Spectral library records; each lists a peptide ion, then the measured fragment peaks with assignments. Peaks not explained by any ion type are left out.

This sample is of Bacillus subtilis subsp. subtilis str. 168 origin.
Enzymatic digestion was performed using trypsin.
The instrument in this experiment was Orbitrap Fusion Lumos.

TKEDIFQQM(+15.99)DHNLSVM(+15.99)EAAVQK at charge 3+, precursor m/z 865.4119
129.102[60] y1-18,147.113[10] y1,212.139[13] b2-18,230.150[26] b2,
258.144[13] y2-17,275.171[15] y2,359.193[10] b3,474.220[9] b4,
587.303[22] b5,645.355[9] y6,671.841[11] y12^2,799.865[10] b13-18^2,
802.875[13] y14^2,808.872[11] b13^2,809.374[13] b13^2 isotope,831.730[14] y21^3,
844.079[54] parent-64^3,844.413[100] b7-18,859.412[13] parent-18^3,859.739[42] parent-17^3,
978.492[18] y9,1004.466[16] y17^2,1061.003[10] y18^2,1118.522[17] y19^2,
1151.044[14] y20-64^2,1160.536[9] b20^2,1183.042[43] y20^2,1205.619[10] y11
Posterior probability: 99%

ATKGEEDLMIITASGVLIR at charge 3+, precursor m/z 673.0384
175.119[9] y1,199.180[6] internal-II-28,215.139[6] internal-IT,227.175[5] internal-II,
288.203[15] y2,401.287[11] y3,465.293[9] y9^2,488.226[13] b9^2,
500.356[13] y4,544.768[31] b10^2,557.377[48] y5,601.310[20] b11^2,
642.829[17] b12-18^2,644.409[81] y6,651.834[21] b12^2,667.034[15] parent-18^3,
678.348[25] b13-18^2,687.353[6] b13^2,715.446[61] y7,730.869[12] b14^2,
731.322[5] b7,816.494[100] y8,844.405[22] b8,865.456[6] b17^2,
929.578[48] y9,957.432[6] b9-18,975.445[52] b9,1042.663[8] y10,
1088.529[51] b10,1201.613[8] b11
Posterior probability: 99%

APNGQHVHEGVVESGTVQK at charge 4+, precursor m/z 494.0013
147.113[6] y1,229.118[5] internal-VE,257.161[5] y2-18,258.145[10] y2-17,
275.171[11] y2,301.169[12] y6-18^2,310.174[12] y6^2,374.240[12] y3,
409.207[5] b12^3,409.542[5] b12^3 isotope,452.222[24] b13^3,475.288[12] y4,
481.233[6] b14^3,485.728[5] b9^2,489.499[44] parent-18^4,489.750[46] parent-17^4,
514.239[39] b10^2,532.309[29] y5,563.773[100] b11^2,601.331[12] y6-18,
613.307[50] b12^2,619.341[62] y6,677.829[33] b13^2,730.373[16] y7-18,
748.383[23] y7
Posterior probability: 99%

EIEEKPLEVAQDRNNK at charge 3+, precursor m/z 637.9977
129.102[14] y1-18,215.139[25] a2,225.123[4] b2-18,259.092[4] internal-EE,
266.153[7] y4^2,372.176[5] b3,472.748[6] y8^2,557.288[3] y14^3,
557.621[6] y14^3 isotope,594.983[9] y15^3,631.993[100] parent-18^3,642.338[30] y11^2,
706.385[14] y12^2,770.906[7] y13^2,771.409[8] y13^2 isotope,774.385[6] y6,
826.423[5] b14^2,826.921[7] y14-17^2,835.428[43] y14^2,845.421[7] y7,
883.440[5] b15^2,950.482[5] b8-18,1283.674[5] y11
Posterior probability: 99%